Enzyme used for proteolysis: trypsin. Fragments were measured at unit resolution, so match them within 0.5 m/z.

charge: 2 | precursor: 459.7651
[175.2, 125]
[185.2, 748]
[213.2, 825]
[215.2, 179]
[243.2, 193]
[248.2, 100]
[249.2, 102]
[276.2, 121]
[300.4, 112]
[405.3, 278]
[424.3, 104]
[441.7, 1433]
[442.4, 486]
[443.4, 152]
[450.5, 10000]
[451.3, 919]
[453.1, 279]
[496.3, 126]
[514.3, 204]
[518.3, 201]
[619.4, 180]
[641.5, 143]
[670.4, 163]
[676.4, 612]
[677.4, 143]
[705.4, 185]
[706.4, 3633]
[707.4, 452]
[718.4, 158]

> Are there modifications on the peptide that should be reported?
Modifications to report: none.

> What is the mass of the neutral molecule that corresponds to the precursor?
917.516 Da; that is (m/z − 1.00728) times 2.

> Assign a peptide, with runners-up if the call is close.
VISTLETR
P(correct): 0.99

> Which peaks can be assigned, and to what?
175.2,y1
185.2,a2
213.2,b2
276.2,y2
405.3,y3
450.5,precursor-H2O++
514.3,b5
518.3,y4
706.4,y6
707.4,y6 isotope

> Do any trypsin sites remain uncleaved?
Missed cleavages: none.